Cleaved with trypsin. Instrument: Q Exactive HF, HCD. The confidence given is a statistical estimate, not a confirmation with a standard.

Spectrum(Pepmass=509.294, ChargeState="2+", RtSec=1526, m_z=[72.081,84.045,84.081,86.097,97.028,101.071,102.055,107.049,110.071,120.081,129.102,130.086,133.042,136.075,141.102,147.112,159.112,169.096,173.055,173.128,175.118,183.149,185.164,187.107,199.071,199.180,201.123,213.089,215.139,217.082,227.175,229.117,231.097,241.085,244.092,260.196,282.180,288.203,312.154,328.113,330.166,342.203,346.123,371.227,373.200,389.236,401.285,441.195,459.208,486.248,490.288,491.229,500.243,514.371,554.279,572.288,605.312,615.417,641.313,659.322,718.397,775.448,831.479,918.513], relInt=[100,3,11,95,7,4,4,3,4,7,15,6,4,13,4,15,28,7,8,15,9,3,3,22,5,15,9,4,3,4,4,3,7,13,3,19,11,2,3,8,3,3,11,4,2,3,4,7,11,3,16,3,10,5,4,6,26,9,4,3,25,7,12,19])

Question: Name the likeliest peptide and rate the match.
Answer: VSLIDTEIK
Est. probability: 99%

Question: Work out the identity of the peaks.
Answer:
y1: 147.112
y2: 260.196
y3: 389.236
y4: 490.288
y5: 605.312
y6: 718.397
y7: 831.479
y8: 918.513
b2: 187.107
y1-H2O: 129.102
y1-NH3: 130.086
y3-H2O: 371.227
b2-H2O: 169.096
b3-H2O: 282.180
a2: 159.112
int. SL-CO: 173.128
int. DT-H2O: 199.071
int. LI-CO: 199.180
int. SL: 201.123
int. DT: 217.082
int. LI: 227.175
int. ID: 229.117
int. TE: 231.097
int. IDT-H2O: 312.154
int. DTE-H2O: 328.113
int. IDT: 330.166
int. LID: 342.203
int. DTE: 346.123
int. IDTE: 459.208
V immonium: 72.081
E-H2O immonium: 84.045
K-NH3 immonium: 84.081
L/I immonium: 86.097
E immonium: 102.055

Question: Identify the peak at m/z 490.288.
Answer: The annotation at m/z 490.288 is y4, which stands for the last 4 residues (TEIK), charge 1+.

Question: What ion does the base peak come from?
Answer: Ion: V immonium. m/z: 72.081. Corresponds to the immonium ion of valine.